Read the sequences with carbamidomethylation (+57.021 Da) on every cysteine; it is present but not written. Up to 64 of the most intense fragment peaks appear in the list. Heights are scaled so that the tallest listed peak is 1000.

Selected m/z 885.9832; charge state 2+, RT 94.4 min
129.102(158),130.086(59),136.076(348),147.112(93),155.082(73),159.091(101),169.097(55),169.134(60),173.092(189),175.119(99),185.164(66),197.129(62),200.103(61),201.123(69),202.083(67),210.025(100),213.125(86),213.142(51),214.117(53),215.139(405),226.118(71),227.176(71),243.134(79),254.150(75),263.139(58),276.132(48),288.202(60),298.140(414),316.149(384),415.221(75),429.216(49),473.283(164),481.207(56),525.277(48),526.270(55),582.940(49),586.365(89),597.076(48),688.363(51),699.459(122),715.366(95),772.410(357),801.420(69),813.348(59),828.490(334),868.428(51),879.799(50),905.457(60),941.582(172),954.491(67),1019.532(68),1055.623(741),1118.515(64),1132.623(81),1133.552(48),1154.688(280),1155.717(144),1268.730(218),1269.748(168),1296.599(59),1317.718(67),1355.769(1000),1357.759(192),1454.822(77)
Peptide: DSLVSNVNIELLNALR isolated at M+1
Reliability: 90%
From protein: Transforming growth factor-beta-induced protein ig-h3 (TGFBI, Q15582)
Precursor neutral mass: 1769.952 Da (M+1 peak)
Explained peaks:
129.102(158) [unassigned],130.086(59) [unassigned],136.076(348) [unassigned],147.112(93) [unassigned],155.082(73) [unassigned],159.091(101) [unassigned],169.097(55) [unassigned],169.134(60) [unassigned],173.092(189) [unassigned],175.119(99) [y(1)],185.164(66) [unassigned],197.129(62) [unassigned],200.103(61) [unassigned],201.123(69) [internal SL],202.083(67) [internal SN],210.025(100) [unassigned],213.125(86) [unassigned],213.142(51) [unassigned],214.117(53) [internal NV],215.139(405) [internal IE-CO],226.118(71) [unassigned],227.176(71) [internal LL],243.134(79) [internal IE],254.150(75) [unassigned],263.139(58) [unassigned],276.132(48) [unassigned],288.202(60) [y(2)],298.140(414) [b(3)-H2O],316.149(384) [b(3)],415.221(75) [b(4)],429.216(49) [unassigned],473.283(164) [y(4)],481.207(56) [unassigned],525.277(48) [unassigned],526.270(55) [unassigned],582.940(49) [unassigned],586.365(89) [y(5)],597.076(48) [unassigned],688.363(51) [unassigned],699.459(122) [y(6)],715.366(95) [b(7)],772.410(357) [unassigned],801.420(69) [unassigned],813.348(59) [unassigned],828.490(334) [y(7)],868.428(51) [unassigned],879.799(50) [unassigned],905.457(60) [unassigned],941.582(172) [y(8)],954.491(67) [unassigned],1019.532(68) [unassigned],1055.623(741) [y(9)],1118.515(64) [unassigned],1132.623(81) [unassigned],1133.552(48) [unassigned],1154.688(280) [y(10)],1155.717(144) [unassigned],1268.730(218) [y(11)],1269.748(168) [unassigned],1296.599(59) [unassigned],1317.718(67) [unassigned],1355.769(1000) [y(12)],1357.759(192) [unassigned],1454.822(77) [y(13)]

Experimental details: The sample under study is from Homo sapiens. Experimental condition: material: lung tissue; clinical group: lung adenocarcinoma tumor; method: nanoLC-MS/MS, Q Exactive Plus, data-dependent, label-free. Fragmentation technique: HCD.